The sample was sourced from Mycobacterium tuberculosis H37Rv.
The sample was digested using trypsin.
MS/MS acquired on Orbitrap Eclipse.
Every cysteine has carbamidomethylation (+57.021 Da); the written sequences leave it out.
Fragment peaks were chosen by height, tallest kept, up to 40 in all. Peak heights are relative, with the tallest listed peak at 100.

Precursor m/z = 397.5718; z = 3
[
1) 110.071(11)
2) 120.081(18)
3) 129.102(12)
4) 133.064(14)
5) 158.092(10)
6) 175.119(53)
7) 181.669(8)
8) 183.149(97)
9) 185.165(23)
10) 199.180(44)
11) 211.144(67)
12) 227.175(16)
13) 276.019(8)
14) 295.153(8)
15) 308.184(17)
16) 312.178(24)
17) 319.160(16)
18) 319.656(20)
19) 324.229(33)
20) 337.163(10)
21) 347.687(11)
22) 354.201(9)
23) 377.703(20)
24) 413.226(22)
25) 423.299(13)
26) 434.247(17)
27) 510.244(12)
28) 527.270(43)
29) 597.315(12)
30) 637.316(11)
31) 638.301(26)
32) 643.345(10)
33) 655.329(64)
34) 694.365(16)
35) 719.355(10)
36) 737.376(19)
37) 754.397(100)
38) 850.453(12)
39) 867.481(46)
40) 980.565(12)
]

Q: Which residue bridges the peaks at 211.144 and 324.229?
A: The spacing comes out at 113.085. That corresponds to leucine or isoleucine (L/I), residue mass 113.084.

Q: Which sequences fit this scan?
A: LPLIVQNTHR
Certainty: 0.99

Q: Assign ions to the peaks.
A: 110.071: immonium H, 158.092: y1-NH3, 175.119: y1, 183.149: a2, 199.180: int(LI-CO), 211.144: b2, 227.175: int(LI), 295.153: y2-NH3, 312.178: y2, 319.160: y5-H2O^2, 319.656: y5-NH3^2, 324.229: b3, 377.703: y6^2, 413.226: y3, 423.299: int(PLIV), 434.247: y7^2, 510.244: y4-NH3, 527.270: y4, 637.316: y5-H2O, 638.301: y5-NH3, 655.329: y5, 737.376: y6-NH3, 754.397: y6, 850.453: y7-NH3, 867.481: y7, 980.565: y8

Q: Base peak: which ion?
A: The signal at m/z 754.397 corresponds to y6, namely the last 6 residues (VQNTHR), charge 1+.

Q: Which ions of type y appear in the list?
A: y1, y2, y3, y4, y5, y6, y7 and y8.